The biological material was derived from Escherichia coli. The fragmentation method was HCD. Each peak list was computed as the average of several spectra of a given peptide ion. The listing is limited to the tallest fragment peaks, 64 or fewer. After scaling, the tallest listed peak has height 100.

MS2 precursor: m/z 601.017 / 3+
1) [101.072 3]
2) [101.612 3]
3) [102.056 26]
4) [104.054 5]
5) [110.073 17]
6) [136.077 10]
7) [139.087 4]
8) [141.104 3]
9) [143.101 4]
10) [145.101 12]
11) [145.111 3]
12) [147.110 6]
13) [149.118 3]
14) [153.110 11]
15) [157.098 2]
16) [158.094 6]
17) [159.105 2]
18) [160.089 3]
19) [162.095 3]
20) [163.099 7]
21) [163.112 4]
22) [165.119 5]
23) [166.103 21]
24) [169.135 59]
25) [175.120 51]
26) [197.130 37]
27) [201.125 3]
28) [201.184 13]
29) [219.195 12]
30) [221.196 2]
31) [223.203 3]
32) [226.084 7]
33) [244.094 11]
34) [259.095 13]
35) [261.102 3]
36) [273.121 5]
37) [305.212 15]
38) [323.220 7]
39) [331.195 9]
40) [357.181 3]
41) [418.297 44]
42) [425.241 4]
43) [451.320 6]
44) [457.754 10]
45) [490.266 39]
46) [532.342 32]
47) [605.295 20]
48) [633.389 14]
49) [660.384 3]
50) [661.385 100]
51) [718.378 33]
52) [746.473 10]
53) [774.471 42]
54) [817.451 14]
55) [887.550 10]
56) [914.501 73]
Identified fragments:
y1 +R 175.120
y4 +SLD 490.266
y5 +D 605.295
y6 +I 718.378
y7 +V 817.451
y8 +P 914.501
y8++ 457.754
b1 +[+304.2054]-I 418.297
b2 +N 532.342
b3 +E 661.385
b4 +L 774.471
b5 +L 887.550
y1-NH3 158.094
y2-NH3 273.121
a3 633.389
a4 746.473
internal-PV-CO 169.135
internal-PV 197.130
internal-SL 201.125
internal-NE-H2O 226.084
internal-NE 244.094
internal-NEL 357.181
internal-PVID 425.241
immonium E 102.056
whole tag 305.212
Plausible peptides:
1. [+304.2054]-INELLPVIDSLDR - 99%
Mods: an iTRAQ 8-plex tag on the N-terminus
Intensity explained: 77%
Cleavages seen: 10 of 12
Organism: Escherichia coli